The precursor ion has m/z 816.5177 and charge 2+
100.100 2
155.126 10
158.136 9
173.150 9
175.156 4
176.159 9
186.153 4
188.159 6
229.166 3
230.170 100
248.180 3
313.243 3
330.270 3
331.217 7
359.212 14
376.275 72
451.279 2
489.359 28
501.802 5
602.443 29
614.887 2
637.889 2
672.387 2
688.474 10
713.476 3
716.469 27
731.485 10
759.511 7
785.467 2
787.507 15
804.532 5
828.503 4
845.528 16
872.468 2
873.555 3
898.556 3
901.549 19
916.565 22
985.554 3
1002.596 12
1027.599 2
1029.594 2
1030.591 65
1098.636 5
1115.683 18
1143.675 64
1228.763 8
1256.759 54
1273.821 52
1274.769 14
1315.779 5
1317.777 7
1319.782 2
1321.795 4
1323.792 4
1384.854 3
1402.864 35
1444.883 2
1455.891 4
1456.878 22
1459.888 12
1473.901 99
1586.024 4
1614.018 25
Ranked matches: {"[TMT6plex]-EK[TMT6plex]ANELLK[TMT6plex]": "99%"}
Mods: a TMT 6/10/11-plex tag on the N-terminus, a TMT 6/10/11-plex tag on K2 and a TMT 6/10/11-plex tag on K8; Molecular formula: C65[13C]12H133N14[15N]3O20; Share of listed intensity explained: 67%; Cleavages seen: 7 of 7; Protein match: Fructose-bisphosphate aldolase class 1 (fda, P67472); Taxon: Staphylococcus aureus
Peak assignments:
230.17: cleaved tag
331.22: a1
359.21: b1
376.28: y1
451.28: b4^2
489.36: y2
602.44: y3
672.39: internal-K[TMT6plex]ANE
688.47: a2
713.48: y4-H2O
716.47: b2
731.49: y4
759.51: a3
787.51: b3
828.50: y5-NH3
845.53: y5
873.56: a4
898.56: y6-H2O
901.55: b4
916.57: y6
1002.60: a5
1030.59: b5
1115.68: a6
1143.68: b6
1228.76: a7
1256.76: b7
1273.82: y7

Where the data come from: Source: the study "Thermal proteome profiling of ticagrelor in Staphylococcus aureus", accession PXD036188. Organism: Staphylococcus aureus. Recorded for this sample: tmt mix: ticagrelor doses and temperatures (2D thermal proteome profiling). The protein sample was treated with trypsin for digestion. Instrument for these spectra: Q Exactive.